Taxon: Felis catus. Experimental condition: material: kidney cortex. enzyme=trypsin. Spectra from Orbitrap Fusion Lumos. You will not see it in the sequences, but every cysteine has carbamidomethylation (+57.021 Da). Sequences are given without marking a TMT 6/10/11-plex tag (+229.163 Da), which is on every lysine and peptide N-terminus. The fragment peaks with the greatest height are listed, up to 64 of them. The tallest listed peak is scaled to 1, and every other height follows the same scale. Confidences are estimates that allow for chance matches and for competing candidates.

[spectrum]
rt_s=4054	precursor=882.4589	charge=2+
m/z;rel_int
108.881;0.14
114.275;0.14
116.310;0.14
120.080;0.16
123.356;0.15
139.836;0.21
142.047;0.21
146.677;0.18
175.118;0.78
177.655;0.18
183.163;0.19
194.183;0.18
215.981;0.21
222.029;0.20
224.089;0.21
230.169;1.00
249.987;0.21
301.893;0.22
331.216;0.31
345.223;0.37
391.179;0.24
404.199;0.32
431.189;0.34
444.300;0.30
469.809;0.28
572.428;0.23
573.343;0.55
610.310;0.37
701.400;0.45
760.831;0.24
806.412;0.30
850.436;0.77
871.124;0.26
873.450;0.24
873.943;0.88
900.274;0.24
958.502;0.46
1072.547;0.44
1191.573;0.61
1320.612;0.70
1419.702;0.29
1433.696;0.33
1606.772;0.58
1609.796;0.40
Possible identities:
1. TLEQQENFAEVAR, high
Modified residues: only the fixed ones
Matched intensity: 54%
Taxon: Felis catus
Matched peaks: y1 at 175.12, y3 at 345.22, y7 at 806.41, y10 at 1191.57, y11 at 1320.61, y12 at 1433.70, b1 at 331.22, b2 at 444.30, b3 at 573.34, b4 at 701.40, b6 at 958.50, b7 at 1072.55, b10 at 1419.70, parent-18^2 at 873.45, parent-17^2 at 873.94, imm. F at 120.08, cleaved tag at 230.17